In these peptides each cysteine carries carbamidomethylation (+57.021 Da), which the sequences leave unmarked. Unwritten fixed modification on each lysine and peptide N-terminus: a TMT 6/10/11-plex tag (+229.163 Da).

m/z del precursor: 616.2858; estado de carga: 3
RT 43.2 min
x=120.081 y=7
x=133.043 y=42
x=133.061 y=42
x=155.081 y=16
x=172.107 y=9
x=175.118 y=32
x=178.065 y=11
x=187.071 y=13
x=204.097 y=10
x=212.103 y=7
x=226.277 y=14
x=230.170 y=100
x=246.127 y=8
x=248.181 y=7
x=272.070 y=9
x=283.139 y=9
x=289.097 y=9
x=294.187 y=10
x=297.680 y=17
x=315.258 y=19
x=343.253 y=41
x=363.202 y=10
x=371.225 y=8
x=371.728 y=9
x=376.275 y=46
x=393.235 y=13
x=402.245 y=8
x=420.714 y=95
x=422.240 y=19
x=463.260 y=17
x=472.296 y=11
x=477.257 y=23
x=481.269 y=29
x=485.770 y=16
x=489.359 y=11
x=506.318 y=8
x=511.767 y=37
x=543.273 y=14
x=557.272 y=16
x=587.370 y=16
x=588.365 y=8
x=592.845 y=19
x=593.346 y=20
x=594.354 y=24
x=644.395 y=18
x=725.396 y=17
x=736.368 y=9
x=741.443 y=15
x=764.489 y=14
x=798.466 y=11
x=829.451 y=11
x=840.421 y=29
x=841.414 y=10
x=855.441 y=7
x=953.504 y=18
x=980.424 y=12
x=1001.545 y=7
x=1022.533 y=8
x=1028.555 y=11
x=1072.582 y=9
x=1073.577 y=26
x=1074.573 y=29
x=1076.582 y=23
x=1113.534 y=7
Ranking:
1. NHIMDLCIECQAN [0.99]
Modified residues: only the fixed ones; Molecular formula: C72[13C]4H124N21[15N]O25S3; Precursor error: -1.0 ppm; Backbone bonds with an ion: 8 of 12; Taxon: Homo sapiens; Specificity: one end was not made by the enzyme
Ions assigned: Imm-C(cam) 133.043; y1 133.061; y2-NH3 187.071; y2 204.097; tag ion 230.170; b3++ 297.680; b4++ 363.202; b5++ 420.714; b2-H2O 463.260; b6++ 477.257; b2 481.269; b7++ 557.272; b3 594.354; b4 725.396; b5 840.421; b6 953.504; b7 1113.534

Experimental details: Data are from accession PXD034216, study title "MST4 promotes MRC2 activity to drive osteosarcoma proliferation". The biological material was derived from Homo sapiens. Sample details: strain: SaOS-2; material: osteosarcoma cells; tmt mix: MST4 overexpression and empty vector control, three replicates each. Digestion was done with trypsin. Acquisition: HCD on Orbitrap Fusion.